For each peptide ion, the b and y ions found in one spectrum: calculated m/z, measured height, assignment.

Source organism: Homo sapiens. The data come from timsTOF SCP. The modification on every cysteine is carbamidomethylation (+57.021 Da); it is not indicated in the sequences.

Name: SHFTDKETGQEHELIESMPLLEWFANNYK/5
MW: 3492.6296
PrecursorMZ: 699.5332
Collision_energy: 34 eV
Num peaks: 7
538.262 39 y4
609.299 100 y5
756.367 92 y6
941.434 64 b16^2
942.447 54 y7
984.950 62 b17^2
1526.651 6 b13

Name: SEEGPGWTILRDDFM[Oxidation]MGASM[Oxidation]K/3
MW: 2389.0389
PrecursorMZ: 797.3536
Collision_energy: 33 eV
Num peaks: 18
346.124 74 b3
381.180 24 y3
403.146 60 b4
452.217 44 y4
467.695 91 y8^2
640.279 36 y6
660.773 85 y11^2
728.839 100 b13^2
743.299 37 b7
844.347 21 b8
917.420 21 y15^2
941.411 42 b16^2
945.931 55 y16^2
957.431 48 b9
994.457 63 y17^2
1022.968 57 y18^2
1087.489 48 y19^2
1164.437 54 y10

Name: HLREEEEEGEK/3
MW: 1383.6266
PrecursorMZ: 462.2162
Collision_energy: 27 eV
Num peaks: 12
333.172 14 b5^2
333.177 22 y3
397.693 23 b6^2
462.215 98 b7^2
462.219 100 y4
526.736 24 b8^2
555.247 34 b9^2
591.262 23 y5
624.291 27 y10^2
794.379 14 b6
923.422 7 b7
1109.486 14 b9

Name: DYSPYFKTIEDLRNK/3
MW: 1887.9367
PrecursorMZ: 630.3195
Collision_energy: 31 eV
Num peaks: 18
265.674 50 y4^2
279.098 47 b2
323.188 100 y5^2
366.130 46 b3
417.257 43 y3
530.341 33 y4
558.822 48 y9^2
632.356 70 y10^2
645.368 41 y5
713.888 55 y11^2
762.414 56 y12^2
773.314 49 b6
774.410 41 y6
805.930 51 y13^2
988.542 22 y8
1002.457 31 b8
1116.637 23 y9
1263.706 37 y10

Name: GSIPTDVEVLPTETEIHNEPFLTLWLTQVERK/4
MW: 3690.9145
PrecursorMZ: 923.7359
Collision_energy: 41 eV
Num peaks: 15
303.214 19 y2
437.261 91 y7^2
456.245 65 b5
531.325 49 y4
571.272 69 b6
659.383 56 y5
670.341 67 b7
760.431 100 y6
799.383 82 b8
815.969 77 y13^2
873.515 29 y7
1006.042 78 y16^2
1011.536 43 b10
1059.595 43 y8
1341.200 50 y22^2

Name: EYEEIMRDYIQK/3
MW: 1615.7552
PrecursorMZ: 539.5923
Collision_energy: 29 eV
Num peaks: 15
275.171 67 y2
293.113 51 b2
388.255 46 y3
411.727 89 y6^2
422.156 41 b3
477.247 100 y7^2
533.789 79 y8^2
551.198 38 b4
551.319 33 y4
598.311 85 y9^2
662.832 60 y10^2
666.346 39 y5
744.364 44 y11^2
822.447 15 y6
1195.614 17 y9

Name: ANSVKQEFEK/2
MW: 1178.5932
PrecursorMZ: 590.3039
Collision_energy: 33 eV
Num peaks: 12
273.119 76 b3
276.155 56 y2
423.224 91 y3
500.283 85 b5
552.266 92 y4
628.341 100 b6
680.325 56 y5
757.384 73 b7
808.420 74 y6
904.452 97 b8
907.488 21 y7
994.520 27 y8